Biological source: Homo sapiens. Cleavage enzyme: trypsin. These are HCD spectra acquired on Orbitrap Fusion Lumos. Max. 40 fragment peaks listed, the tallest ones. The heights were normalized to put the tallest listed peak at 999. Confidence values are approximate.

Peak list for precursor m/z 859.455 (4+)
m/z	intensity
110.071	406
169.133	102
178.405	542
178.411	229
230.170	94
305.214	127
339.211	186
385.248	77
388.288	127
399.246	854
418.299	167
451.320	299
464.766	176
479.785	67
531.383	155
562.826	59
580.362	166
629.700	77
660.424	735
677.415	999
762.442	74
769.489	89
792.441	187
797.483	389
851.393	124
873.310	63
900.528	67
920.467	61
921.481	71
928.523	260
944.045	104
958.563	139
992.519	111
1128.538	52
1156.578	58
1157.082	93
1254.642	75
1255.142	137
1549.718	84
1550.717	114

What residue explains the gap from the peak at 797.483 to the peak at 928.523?
It works out to 131.040, which fits methionine (M) (residue mass 131.040).

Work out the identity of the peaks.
{"451.320": "y1+ +K[TMTpro]", "580.362": "y2+ +E", "677.415": "y3+ +P", "339.211": "y3++", "792.441": "y4+ +D", "921.481": "y5+ +E", "992.519": "y6+ +A", "1549.718": "y11+", "418.299": "b1+ +[TMTpro]-I", "531.383": "b2+ +L", "660.424": "b3+ +E", "797.483": "b4+ +H", "399.246": "b4++", "928.523": "b5+ +M", "464.766": "b5++", "562.826": "b7++ +PV", "769.489": "a4+", "900.528": "a5+", "762.442": "int(SNQK[TMTpro])", "958.563": "int(PVSNQK[TMTpro])", "110.071": "immonium H", "305.214": "intact tag", "1550.717": "y11+ M+1"}

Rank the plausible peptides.
- [TMTpro]-ILEHMPVSNQK[TMTpro]PDTDEAEDPEK[TMTpro] (prob. 99%)